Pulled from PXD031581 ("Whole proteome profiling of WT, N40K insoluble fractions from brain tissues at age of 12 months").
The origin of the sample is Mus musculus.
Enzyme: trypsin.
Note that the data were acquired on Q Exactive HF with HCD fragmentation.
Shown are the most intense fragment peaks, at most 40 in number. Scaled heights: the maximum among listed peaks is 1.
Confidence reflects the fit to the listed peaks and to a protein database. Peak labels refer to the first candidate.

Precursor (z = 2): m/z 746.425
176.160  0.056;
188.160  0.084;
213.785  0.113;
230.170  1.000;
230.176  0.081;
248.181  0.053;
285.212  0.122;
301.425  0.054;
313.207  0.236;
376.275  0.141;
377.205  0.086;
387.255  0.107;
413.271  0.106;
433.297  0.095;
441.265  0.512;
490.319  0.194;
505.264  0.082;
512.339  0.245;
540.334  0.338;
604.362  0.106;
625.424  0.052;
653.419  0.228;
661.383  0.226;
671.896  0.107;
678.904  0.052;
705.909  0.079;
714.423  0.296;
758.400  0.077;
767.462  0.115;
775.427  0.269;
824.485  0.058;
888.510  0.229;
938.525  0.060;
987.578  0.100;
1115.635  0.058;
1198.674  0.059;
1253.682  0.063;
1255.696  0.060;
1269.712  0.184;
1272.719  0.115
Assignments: 230.17 cleaved tag; 376.28 y1; 377.21 b1; 433.30 y2; 441.27 b2-64; 490.32 y3; 505.26 b2; 540.33 b3-64; 604.36 y4; 653.42 b4-64; 661.38 y5; 714.42 precursor-64^2; 758.40 y6-17; 767.46 b5-64; 775.43 y6; 824.49 b6-64; 888.51 y7; 938.53 b7-64; 987.58 y8; 1115.64 y9
Interpretation: (+229.16)-M(+15.99)QVLNGNGGK(+229.16) (confidence 99%)
Mods: a TMT 6/10/11-plex tag on the N-terminus, oxidation on M1 and a TMT 6/10/11-plex tag on K10
Chemical formula: C57[13C]8H112N16[15N]2O19S
Calculated mass: 1490.8281 Da
Cleavages seen: 9 of 9
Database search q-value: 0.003
From protein: Connector enhancer of kinase suppressor of ras 2 (Cnksr2, Q80YA9)
Position in protein: 832-841
Residues whose order the peaks leave open: none